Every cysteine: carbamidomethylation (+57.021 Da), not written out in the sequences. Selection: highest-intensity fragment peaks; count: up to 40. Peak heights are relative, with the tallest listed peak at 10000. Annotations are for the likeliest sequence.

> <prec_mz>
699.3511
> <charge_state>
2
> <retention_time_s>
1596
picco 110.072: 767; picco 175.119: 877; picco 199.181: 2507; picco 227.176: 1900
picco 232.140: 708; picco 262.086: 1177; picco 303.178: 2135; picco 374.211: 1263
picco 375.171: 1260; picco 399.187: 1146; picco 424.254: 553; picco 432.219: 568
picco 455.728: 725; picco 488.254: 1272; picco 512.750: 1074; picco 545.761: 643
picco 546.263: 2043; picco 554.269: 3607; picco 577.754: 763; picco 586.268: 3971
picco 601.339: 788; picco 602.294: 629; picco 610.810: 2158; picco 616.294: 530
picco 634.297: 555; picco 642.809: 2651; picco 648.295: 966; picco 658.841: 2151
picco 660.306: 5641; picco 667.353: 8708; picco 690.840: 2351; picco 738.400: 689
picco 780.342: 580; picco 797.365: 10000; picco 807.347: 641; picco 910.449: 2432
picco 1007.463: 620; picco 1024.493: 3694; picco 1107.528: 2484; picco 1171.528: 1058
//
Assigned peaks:
  110.072 Imm-H
  175.119 y1
  199.181 a2
  227.176 b2
  232.140 y2
  262.086 internal M(+15.99)N
  303.178 y3
  374.211 b3
  375.171 internal LM(+15.99)N
  399.187 y7(2+)
  424.254 b4-64
  432.219 y4
  455.728 y8(2+)
  488.254 b4
  512.750 y9(2+)
  546.263 y5
  554.269 y10-64(2+)
  577.754 y10-17(2+)
  586.268 y10(2+)
  601.339 b5
  610.810 y11-64(2+)
  634.297 y11-17(2+)
  642.809 y11(2+)
  660.306 y6
  667.353 precursor-64(2+)
  690.840 precursor-17(2+)
  738.400 b6
  780.342 y7-17
  797.365 y7
  910.449 y8
  1007.463 y9-17
  1024.493 y9
  1107.528 y10-64
  1171.528 y10
Match: ILM(+15.99)NLHNNEAGR, confident, 99%
PTMs: oxidation on M3
Formula: C57H96N20O19S
Calculated mass: 1396.6881 Da
Protein match: Protein Wnt-5a (WNT5A, P41221)
Protein positions: 216-227
Taxon: Homo sapiens
Precursor neutral mass: 1396.688 Da

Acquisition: Species sampled: Homo sapiens. Peptides were produced with trypsin as the protease. Peptide fragmentation: HCD.